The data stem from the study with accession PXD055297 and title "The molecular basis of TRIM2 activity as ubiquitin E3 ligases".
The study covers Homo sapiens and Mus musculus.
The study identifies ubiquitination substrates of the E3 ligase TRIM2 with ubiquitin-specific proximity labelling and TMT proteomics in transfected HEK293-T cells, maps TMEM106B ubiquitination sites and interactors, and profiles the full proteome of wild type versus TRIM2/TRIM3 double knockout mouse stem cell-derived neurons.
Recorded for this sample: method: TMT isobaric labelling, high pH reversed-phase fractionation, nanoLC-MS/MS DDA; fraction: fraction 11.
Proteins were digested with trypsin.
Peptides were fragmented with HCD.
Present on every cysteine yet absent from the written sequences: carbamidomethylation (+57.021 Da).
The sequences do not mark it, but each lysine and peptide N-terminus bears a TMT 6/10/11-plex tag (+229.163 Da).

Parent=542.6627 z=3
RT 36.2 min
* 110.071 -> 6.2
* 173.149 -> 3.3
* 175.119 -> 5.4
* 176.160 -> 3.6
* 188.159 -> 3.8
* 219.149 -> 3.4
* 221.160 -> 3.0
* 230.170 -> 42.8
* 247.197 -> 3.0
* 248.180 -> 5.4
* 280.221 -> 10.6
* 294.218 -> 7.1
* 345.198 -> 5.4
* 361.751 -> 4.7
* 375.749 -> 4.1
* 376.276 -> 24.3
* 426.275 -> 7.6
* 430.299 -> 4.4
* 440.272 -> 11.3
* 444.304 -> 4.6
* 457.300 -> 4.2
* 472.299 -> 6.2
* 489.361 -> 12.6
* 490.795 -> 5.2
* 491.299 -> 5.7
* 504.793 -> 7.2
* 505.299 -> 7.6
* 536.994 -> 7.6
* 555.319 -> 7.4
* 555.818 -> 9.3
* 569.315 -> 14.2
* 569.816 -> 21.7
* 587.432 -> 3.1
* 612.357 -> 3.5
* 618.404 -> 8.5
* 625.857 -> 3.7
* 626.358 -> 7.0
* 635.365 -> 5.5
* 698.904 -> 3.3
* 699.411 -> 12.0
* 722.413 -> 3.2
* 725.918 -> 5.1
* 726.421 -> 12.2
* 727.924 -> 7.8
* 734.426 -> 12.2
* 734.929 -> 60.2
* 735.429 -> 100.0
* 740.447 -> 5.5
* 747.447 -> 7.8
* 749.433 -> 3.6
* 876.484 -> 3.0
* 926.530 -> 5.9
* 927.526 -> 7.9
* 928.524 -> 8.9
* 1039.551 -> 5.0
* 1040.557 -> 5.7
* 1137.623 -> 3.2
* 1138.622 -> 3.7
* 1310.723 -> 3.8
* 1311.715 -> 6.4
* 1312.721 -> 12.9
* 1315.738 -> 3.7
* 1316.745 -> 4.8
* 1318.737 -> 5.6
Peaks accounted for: {"y1": 376.276, "y2": 489.361, "y3": 618.404, "y4": 747.447, "y6": 1039.551, "b1": 587.432, "b1++": 294.218, "b3++": 440.272, "b4++": 504.793, "b5": 1137.623, "b5++": 569.315, "b6++": 625.857, "tag ion": 230.170, "b4++ iso1": 505.299, "y6 iso1": 1040.557, "b5 iso1": 1138.622}
Leading candidate: KEYEELK [90%]
PTMs: only the fixed ones | Monoisotopic mass: 1624.9645 Da | Precursor error: +1.1 ppm | Share of listed intensity explained: 27% | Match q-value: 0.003 | Measured neutral mass: 1624.966 Da | Order not shown by the fragments: E2-Y3